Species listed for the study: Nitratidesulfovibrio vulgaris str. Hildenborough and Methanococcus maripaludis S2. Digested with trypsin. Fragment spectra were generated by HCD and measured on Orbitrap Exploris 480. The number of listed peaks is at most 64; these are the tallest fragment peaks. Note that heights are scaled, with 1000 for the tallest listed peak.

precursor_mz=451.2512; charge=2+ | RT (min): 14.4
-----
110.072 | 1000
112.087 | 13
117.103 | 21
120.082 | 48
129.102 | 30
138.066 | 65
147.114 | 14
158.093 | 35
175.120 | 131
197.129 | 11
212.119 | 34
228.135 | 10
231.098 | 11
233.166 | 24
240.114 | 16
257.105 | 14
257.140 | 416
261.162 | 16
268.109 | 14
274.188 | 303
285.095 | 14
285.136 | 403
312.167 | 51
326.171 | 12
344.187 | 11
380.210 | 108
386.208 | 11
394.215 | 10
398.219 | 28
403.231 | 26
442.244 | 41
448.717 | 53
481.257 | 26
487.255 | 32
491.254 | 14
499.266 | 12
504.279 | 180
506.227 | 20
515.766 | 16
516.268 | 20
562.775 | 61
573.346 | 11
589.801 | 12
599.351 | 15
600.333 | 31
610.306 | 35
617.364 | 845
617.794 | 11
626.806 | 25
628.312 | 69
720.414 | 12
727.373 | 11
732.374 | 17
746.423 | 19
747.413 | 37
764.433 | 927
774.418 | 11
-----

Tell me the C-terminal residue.
Arginine, written R.

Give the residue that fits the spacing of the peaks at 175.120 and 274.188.
The match is valine (V): gap 99.068, residue mass 99.068.

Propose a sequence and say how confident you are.
HFLTEVR (firm, 99%)

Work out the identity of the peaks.
110.072	H immonium
764.433	y6
617.364	y5
257.140	a2
285.136	b2
274.188	y2
504.279	y4
175.120	y1
380.210	b3-H2O
628.312	b5
120.082	F immonium
442.244	p-H2O++
747.413	y6-NH3
158.093	y1-NH3
610.306	b5-H2O
487.255	y4-NH3
600.333	y5-NH3
398.219	b3
403.231	y3
481.257	b4-H2O
233.166	int FL-CO
746.423	y6-H2O
261.162	int FL
599.351	y5-H2O
491.254	int FLTE
112.087	R-NH3 immonium
499.266	b4
386.208	y3-NH3
231.098	int TE

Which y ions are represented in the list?
y1, y2, y3, y4, y5 and y6.

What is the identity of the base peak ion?
Identity of m/z 110.072: H immonium - the immonium ion of histidine.